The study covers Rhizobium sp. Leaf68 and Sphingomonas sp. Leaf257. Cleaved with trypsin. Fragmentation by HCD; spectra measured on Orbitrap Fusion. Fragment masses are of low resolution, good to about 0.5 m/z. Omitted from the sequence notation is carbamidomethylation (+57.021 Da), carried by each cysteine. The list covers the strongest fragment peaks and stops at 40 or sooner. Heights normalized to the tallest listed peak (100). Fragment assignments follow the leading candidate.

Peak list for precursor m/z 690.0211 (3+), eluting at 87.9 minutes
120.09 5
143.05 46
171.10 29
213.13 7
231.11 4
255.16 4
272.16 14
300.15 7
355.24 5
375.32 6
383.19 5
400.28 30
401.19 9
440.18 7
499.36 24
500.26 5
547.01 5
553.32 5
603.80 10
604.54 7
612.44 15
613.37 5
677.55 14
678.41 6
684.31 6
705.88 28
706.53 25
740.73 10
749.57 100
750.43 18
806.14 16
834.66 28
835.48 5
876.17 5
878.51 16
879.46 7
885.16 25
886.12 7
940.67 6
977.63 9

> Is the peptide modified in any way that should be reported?
No, there is none to report.

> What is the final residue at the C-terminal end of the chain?
R, that is, arginine.

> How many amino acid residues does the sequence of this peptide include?
Residues: 20.

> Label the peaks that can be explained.
272.16: y2; 400.28: y4; 499.36: y5; 612.44: y6; 375.32: y7 2+; 878.51: y8; 977.63: y9; 547.01: y10 2+; 603.80: y11 2+; 677.55: y12 2+; 705.88: y13 2+; 806.14: y15 2+; 834.66: y16 2+; 885.16: y17 2+; 171.10: b2; 300.15: b3; 255.16: y2-NH3; 876.17: y17-H2O 2+; 940.67: y18-H2O 2+; 553.32: b6-H2O; 143.05: a2; 749.57: y7 or y14 2+; 120.09: Imm-F; 500.26: y5 iso1; 613.37: y6 iso1; 879.46: y8 iso1

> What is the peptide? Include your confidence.
GLETGLSGFNDVEHLVGAPR, 0.99

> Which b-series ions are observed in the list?
b2 and b3.

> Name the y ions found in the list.
y2, y4, y5, y6, y7, y8, y9, y10, y11, y12, y13, y15, y16 and y17.